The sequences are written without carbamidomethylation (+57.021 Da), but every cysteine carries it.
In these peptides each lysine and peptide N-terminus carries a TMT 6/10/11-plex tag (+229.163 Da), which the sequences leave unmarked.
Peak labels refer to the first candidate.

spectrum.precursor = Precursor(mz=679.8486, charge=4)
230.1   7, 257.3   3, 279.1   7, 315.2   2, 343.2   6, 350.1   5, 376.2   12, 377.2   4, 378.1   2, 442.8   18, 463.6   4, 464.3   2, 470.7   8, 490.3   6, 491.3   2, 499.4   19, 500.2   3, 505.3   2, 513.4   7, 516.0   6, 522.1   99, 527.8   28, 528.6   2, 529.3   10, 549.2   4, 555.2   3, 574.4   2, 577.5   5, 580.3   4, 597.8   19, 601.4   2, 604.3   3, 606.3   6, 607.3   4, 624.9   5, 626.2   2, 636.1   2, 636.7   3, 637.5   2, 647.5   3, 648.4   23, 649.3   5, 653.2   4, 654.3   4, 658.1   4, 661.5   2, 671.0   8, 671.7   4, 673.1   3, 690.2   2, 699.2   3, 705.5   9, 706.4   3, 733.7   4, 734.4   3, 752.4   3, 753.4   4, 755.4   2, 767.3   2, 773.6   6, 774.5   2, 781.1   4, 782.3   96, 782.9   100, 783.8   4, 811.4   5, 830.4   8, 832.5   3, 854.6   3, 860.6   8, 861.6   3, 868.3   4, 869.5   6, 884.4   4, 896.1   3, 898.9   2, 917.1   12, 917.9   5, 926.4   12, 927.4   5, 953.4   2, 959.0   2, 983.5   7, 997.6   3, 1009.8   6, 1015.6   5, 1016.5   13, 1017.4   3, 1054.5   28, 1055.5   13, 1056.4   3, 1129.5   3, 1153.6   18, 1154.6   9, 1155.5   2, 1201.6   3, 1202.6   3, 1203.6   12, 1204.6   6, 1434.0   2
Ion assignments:
ion	m/z
y1 +K	376.2
y2 +H	513.4
y5 +GQW	884.4
y5^2	442.8
y9^2	705.5
y11^2 +PG	782.3
y11^3	522.1
y14^2 +AGV	896.1
y14^3	597.8
b3 +FTA	549.2
b4 +V	648.4
b5 +Y	811.4
b6 +D	926.4
b7 +A	997.6
b7^2	499.4
b8 +G	1054.5
b8^2	527.8
b9 +V	1153.6
b11^2 +PG	654.3
b15^2	917.1
b4 iso1	649.3
b6 iso1	927.4
b8 iso1	1055.5
b9 iso1	1154.6
Possible identities:
* FTAVYDAGVPGHLCDGQWHK - near certain, 99%
Modifications: only the fixed ones | Formula: C118[13C]8H184N30[15N]2O33S | Calculated monoisotopic mass: 2715.3633 Da | Explained intensity: 53% | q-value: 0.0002 | Protein's organism: Homo sapiens

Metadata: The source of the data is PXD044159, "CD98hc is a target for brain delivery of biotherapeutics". The sample originates from Homo sapiens. Digest: trypsin. Instrument: Orbitrap Fusion (fragmentation by CID). Fragment masses are of low resolution, good to about 0.5 m/z.